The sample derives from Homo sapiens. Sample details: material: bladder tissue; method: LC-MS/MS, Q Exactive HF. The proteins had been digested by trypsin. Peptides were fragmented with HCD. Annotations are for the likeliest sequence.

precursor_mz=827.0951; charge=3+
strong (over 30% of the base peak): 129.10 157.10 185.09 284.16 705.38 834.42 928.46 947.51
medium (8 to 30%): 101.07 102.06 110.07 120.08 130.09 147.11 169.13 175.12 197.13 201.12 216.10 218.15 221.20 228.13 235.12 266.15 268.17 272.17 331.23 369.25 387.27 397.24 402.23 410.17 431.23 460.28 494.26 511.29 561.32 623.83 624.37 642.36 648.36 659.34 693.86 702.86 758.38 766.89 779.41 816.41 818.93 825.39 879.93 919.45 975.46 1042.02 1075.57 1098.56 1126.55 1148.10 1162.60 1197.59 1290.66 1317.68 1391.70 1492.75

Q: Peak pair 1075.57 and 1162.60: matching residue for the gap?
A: A residue mass of 87.03, that of serine (S), matches the observed gap of 87.03.

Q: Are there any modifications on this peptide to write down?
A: No, there is none to report.

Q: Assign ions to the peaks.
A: 147.11 is y1, 218.15 is y2, 331.23 is y3, 460.28 is y4, 561.32 is y5, 648.36 is y6, 705.38 is y7, 834.42 is y8, 947.51 is y9, 1075.57 is y10, 1162.60 is y11, 1290.66 is y13, 1391.70 is y14, 1492.75 is y15, 879.93 is y17 2+, 928.46 is y18 2+, 1042.02 is y20 2+, 1098.56 is y21 2+, 1148.10 is y22 2+, 185.09 is b2, 284.16 is b3, 397.24 is b4, 511.29 is b5, 624.37 is b6, 494.26 is b9 2+, 623.83 is b12 2+, 1317.68 is b13, 659.34 is b13 2+, 702.86 is b14 2+, 766.89 is b15 2+, 129.10 is y1-H2O, 130.09 is y1-NH3, 201.12 is y2-NH3, 816.41 is y8-H2O, 919.45 is y18-H2O 2+, 266.15 is b3-H2O, 693.86 is b14-H2O 2+, 157.10 is a2, 369.25 is a4, 169.13 is int PV-CO, 197.13 is int PV, 216.10 is int SQ, 228.13 is int IN, 235.12 is int PH, 101.07 is imm(Q), 102.06 is imm(E), 110.07 is imm(H)

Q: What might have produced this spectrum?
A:
#1 SPVINLPHETTGASQLEGSTEIAK: 0.99

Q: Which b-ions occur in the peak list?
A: b2, b3, b4, b5, b6, b9, b12, b13, b14 and b15.

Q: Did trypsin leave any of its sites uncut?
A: No missed cleavages.

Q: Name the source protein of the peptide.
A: Aprataxin and PNK-like factor (APLF, Q8IW19), residues 131 to 154.

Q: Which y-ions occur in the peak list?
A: y1, y2, y3, y4, y5, y6, y7, y8, y9, y10, y11, y13, y14, y15, y17, y18, y20, y21 and y22.